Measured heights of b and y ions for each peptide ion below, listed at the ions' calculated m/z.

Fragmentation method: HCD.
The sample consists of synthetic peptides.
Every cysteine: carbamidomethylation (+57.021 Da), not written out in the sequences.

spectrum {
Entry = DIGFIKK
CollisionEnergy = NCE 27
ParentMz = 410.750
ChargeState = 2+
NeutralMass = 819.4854
mass=147.113;height=5[y(1)] mass=229.118;height=13[b(2)] mass=275.208;height=11[y(2)] mass=286.140;height=4[b(3)] mass=296.694;height=3[y(5)(2+)] mass=353.237;height=11[y(6)(2+)] mass=388.292;height=6[y(3)] mass=433.208;height=3[b(4)]
mass=535.360;height=6[y(4)] mass=592.382;height=100[y(5)]
}

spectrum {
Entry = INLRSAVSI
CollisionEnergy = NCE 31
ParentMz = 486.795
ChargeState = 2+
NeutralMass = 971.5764
mass=132.102;height=51[y(1)] mass=219.134;height=96[y(2)] mass=228.134;height=8[b(2)] mass=328.198;height=2[b(6)(2+)] mass=421.248;height=3[b(8)(2+)] mass=497.319;height=8[b(4)] mass=584.352;height=6[b(5)] mass=632.373;height=6[y(6)]
mass=655.389;height=50[b(6)] mass=745.457;height=19[y(7)] mass=754.457;height=100[b(7)] mass=841.489;height=49[b(8)] mass=859.500;height=33[y(8)]
}

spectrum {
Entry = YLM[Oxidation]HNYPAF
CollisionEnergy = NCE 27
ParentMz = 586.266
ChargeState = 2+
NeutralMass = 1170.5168
mass=166.086;height=35[y(1)] mass=237.123;height=5[y(2)] mass=277.155;height=4[b(2)] mass=334.176;height=50[y(3)] mass=338.150;height=2[b(5)(2+)] mass=419.681;height=22[b(6)(2+)] mass=424.190;height=1[b(3)] mass=468.208;height=30[b(7)(2+)]
mass=497.239;height=3[y(4)] mass=503.726;height=13[b(8)(2+)] mass=561.249;height=3[b(4)] mass=611.282;height=2[y(5)] mass=675.292;height=22[b(5)] mass=748.341;height=2[y(6)] mass=838.355;height=100[b(6)] mass=895.377;height=8[y(7)]
mass=935.408;height=2[b(7)] mass=1006.445;height=29[b(8)] mass=1008.461;height=3[y(8)]
}

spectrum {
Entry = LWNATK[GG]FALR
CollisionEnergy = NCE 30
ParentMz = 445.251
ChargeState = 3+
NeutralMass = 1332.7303
mass=175.119;height=27[y(1)] mass=253.658;height=3[y(4)(2+)] mass=288.203;height=16[y(2)] mass=300.171;height=29[b(2)] mass=359.240;height=46[y(3)] mass=374.727;height=10[y(5)(2+)] mass=414.214;height=8[b(3)] mass=425.251;height=10[y(6)(2+)]
mass=460.769;height=15[y(7)(2+)] mass=485.251;height=6[b(4)] mass=506.309;height=100[y(4)] mass=517.791;height=5[y(8)(2+)] mass=586.298;height=3[b(5)] mass=610.830;height=5[y(9)(2+)] mass=748.446;height=25[y(5)] mass=849.494;height=28[y(6)]
mass=920.531;height=22[y(7)] mass=1034.574;height=7[y(8)]
}

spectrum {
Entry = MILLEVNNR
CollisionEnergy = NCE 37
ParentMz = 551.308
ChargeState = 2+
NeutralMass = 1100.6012
mass=175.119;height=14[y(1)] mass=245.132;height=78[b(2)] mass=289.162;height=5[y(2)] mass=358.216;height=16[b(3)] mass=403.205;height=14[y(3)] mass=502.273;height=47[y(4)] mass=631.316;height=76[y(5)] mass=744.400;height=78[y(6)]
mass=857.484;height=100[y(7)] mass=970.568;height=8[y(8)]
}

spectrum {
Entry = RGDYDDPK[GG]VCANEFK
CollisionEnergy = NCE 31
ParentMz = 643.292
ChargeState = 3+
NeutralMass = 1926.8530
mass=147.113;height=6[y(1)] mass=294.181;height=11[y(2)] mass=329.157;height=4[b(3)] mass=423.224;height=2[y(3)] mass=434.205;height=1[y(7)(2+)] mass=492.220;height=2[b(4)] mass=531.236;height=5[b(8)(2+)] mass=537.267;height=5[y(4)]
mass=555.274;height=3[y(8)(2+)] mass=580.770;height=2[b(9)(2+)] mass=603.800;height=66[y(9)(2+)] mass=607.247;height=16[b(5)] mass=608.304;height=10[y(5)] mass=661.314;height=1[y(10)(2+)] mass=696.304;height=1[b(11)(2+)] mass=722.274;height=100[b(6)]
mass=768.334;height=41[y(6)] mass=817.847;height=2[b(13)(2+)] mass=819.327;height=6[b(7)] mass=867.403;height=40[y(7)] mass=1061.465;height=4[b(8)] mass=1109.541;height=3[y(8)] mass=1160.533;height=1[b(9)]
}

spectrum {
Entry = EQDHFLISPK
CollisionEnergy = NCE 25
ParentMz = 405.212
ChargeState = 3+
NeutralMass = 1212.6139
mass=147.113;height=18[y(1)] mass=166.102;height=4[y(3)(2+)] mass=222.644;height=9[y(4)(2+)] mass=244.166;height=79[y(2)] mass=279.186;height=1[y(5)(2+)] mass=331.198;height=100[y(3)] mass=352.721;height=2[y(6)(2+)] mass=421.250;height=16[y(7)(2+)]
mass=444.282;height=68[y(4)] mass=478.764;height=56[y(8)(2+)] mass=510.194;height=4[b(4)] mass=542.793;height=3[y(9)(2+)] mass=557.366;height=16[y(5)] mass=657.263;height=2[b(5)] mass=704.434;height=12[y(6)] mass=770.347;height=1[b(6)]
}